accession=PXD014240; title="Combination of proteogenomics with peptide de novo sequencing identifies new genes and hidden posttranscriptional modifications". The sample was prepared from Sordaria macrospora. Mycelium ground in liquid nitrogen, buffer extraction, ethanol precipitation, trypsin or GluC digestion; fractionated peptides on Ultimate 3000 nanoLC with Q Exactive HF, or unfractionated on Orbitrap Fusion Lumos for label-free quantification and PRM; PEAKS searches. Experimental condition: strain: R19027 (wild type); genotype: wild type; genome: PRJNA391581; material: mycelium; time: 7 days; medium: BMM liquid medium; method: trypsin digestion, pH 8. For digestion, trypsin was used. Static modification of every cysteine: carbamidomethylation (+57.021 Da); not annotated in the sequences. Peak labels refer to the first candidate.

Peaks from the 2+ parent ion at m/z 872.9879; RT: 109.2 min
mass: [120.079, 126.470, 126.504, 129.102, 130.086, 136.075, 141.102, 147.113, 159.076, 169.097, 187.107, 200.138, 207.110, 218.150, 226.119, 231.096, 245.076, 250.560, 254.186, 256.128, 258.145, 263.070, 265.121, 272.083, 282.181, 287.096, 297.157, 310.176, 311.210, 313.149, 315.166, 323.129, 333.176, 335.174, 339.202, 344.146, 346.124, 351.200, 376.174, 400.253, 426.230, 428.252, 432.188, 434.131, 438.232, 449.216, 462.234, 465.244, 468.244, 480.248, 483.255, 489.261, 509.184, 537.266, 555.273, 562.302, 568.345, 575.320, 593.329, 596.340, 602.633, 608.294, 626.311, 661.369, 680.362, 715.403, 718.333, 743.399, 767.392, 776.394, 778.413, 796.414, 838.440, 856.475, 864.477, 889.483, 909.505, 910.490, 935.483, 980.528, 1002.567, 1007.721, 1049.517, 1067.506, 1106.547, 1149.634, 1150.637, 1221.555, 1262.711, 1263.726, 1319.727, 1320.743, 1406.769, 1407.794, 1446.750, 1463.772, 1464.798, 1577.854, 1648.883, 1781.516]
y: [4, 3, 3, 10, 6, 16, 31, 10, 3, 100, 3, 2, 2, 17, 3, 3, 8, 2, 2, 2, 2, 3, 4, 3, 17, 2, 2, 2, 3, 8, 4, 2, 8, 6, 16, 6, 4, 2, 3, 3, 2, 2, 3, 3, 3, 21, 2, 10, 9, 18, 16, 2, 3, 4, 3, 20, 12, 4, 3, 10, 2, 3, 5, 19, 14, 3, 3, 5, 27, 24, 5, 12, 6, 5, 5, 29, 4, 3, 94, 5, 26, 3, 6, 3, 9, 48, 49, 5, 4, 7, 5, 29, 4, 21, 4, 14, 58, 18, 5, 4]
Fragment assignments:
mz,ion
147.113,y1
335.174,y3
449.216,y4
562.302,y5
661.369,y6
776.394,y7
889.483,y8
1002.567,y9
1149.634,y10
575.320,y10(2+)
1262.711,y11
1319.727,y12
1406.769,y13
1463.772,y14
169.097,b2
282.181,b3
339.202,b4
426.230,b5
483.255,b6
596.340,b7
743.399,b8
129.102,y1-18
130.086,y1-17
432.188,y4-17
1446.750,y14-17
465.244,b6-18
141.102,a2
254.186,a3
311.210,a4
568.345,a7
864.477,precursor-17(2+)
258.145,internal IGS
315.166,internal IGSG
120.079,F immonium
1150.637,y10 iso1
Interpretation: PAIGSGIFLLDVLNGMK
Conf.: near certain
Modifications: none
Elemental formula: C80H133N19O22S
Matched intensity: 51%
Bond coverage: 14 of 16
Organism: Sordaria macrospora
Residues whose order the peaks leave open: P1-A2, G15-M16